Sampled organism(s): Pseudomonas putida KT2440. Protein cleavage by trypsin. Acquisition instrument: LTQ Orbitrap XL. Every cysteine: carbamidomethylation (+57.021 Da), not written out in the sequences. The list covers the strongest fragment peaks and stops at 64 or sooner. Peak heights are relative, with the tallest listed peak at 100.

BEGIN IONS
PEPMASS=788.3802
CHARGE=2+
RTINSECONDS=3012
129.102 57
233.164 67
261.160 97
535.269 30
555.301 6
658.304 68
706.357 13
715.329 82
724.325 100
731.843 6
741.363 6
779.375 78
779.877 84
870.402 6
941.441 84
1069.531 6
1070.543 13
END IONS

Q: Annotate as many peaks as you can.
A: 129.10 y1-H2O+; 233.16 a2+; 261.16 b2+; 535.27 y9++; 555.30 y4+; 658.30 y11++; 706.36 b6+; 715.33 b12++; 724.33 y6-NH3+; 731.84 y12++; 741.36 y6+; 779.38 prec-H2O++; 779.88 prec-NH3++; 870.40 y7+; 941.44 y8+; 1069.53 y9+

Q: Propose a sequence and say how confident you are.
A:
* LFMDKAEADRHDK (99%)